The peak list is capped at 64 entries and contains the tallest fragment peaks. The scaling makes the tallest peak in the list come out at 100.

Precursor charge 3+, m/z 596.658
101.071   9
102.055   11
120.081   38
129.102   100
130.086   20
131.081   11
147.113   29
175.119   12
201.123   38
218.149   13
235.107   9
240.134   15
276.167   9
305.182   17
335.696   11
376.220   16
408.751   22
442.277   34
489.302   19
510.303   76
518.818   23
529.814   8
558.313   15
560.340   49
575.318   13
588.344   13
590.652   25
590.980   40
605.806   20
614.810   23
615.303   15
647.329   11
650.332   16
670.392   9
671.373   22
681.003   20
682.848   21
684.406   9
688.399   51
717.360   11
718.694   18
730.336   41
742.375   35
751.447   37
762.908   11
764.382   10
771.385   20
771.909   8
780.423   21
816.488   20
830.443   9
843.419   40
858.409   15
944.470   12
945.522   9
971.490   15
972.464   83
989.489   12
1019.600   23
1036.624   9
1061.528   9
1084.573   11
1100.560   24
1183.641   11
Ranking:
1) DISREELEKQALASAK (0.99)
Modifications: none
Theoretical neutral mass: 1786.9425 Da
Bonds covered: 12 of 15
Observed mass: 1786.952 Da
Matched peaks:
immonium Q: 101.071
immonium E: 102.055
y1-H2O: 129.102
y1-NH3: 130.086
y1: 147.113
a2: 201.123
y2: 218.149
y3: 305.182
y7-H2O 2+: 335.696
y4: 376.220
y8 2+: 408.751
y5: 489.302
y10 2+: 529.814
y15 3+: 558.313
y6: 560.340
p-H2O 3+: 590.652
p-NH3 3+: 590.980
b10-H2O 2+: 605.806
b10 2+: 614.810
b11 2+: 650.332
y7-H2O: 670.392
y7-NH3: 671.373
y7: 688.399
b6: 730.336
y14-NH3 2+: 771.909
y14 2+: 780.423
y8: 816.488
b7: 843.419
a8: 944.470
b8: 972.464
b9: 1100.560
Probably mixed in: FDGNAVVIIDKDNNPR (3+), giving y1 175.119, y7 858.409, y8 971.490, y9 1084.573, y10 1183.641

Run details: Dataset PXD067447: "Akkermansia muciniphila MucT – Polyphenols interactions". The sample under study is from Akkermansia muciniphila ATCC BAA-835. Recorded for this sample: strain: MucT (ATCC BAA-835); material: cells; medium: basal medium; treatment: vehicle control; time: 21 h. The protease here was trypsin. Run on Orbitrap Exploris 480, fragmented with HCD.